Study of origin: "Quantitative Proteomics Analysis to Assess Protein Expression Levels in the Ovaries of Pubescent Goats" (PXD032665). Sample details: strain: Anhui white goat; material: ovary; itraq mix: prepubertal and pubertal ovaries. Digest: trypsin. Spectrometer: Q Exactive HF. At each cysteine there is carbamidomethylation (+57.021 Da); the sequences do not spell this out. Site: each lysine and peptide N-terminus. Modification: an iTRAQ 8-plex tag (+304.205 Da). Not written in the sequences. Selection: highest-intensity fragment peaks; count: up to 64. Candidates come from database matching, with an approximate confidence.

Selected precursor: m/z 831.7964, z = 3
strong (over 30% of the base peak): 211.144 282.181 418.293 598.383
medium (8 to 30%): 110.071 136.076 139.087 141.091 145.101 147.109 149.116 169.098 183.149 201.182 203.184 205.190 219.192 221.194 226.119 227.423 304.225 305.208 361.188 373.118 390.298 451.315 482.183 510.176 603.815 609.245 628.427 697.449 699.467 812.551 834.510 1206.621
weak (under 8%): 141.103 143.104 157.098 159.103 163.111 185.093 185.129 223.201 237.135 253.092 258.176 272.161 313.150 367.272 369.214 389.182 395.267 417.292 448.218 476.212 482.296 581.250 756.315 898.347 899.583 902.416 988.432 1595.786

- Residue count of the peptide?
  Residue count: 17.

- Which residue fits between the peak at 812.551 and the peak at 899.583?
  The residue matching the gap of 87.032 is serine (S), residue mass 87.032.

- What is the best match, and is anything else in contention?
  LPLAISPAGYPCDHVFK
Est. probability: 0.99

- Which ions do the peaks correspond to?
  110.071 → immonium H
136.076 → immonium Y
226.119 → internal PAG
272.161 → internal AIS
282.181 → internal PLA
313.150 → internal SPAG
369.214 → internal AISP
373.118 → internal PCD
389.182 → internal PAGY
390.298 → a1
418.293 → b1
451.315 → y1
482.296 → internal PLAIS
510.176 → internal PCDH
598.383 → y2
603.815 → y7 2+
609.245 → internal PCDHV
628.427 → b3
697.449 → y3
699.467 → b4
756.315 → internal PCDHVF
812.551 → b5
834.510 → y4
899.583 → b6
1206.621 → y7

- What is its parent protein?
  Tubulin--tyrosine ligase-like protein 12 SET-like domain-containing protein (A0A8C2NHQ5), residues 337 to 353 (shared; other genes: 4).

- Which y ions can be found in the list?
  y1, y2, y3, y4 and y7.

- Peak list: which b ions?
  b1, b3, b4, b5 and b6.

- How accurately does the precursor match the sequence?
  The computed m/z is 831.7976; the error is therefore -1.5 ppm.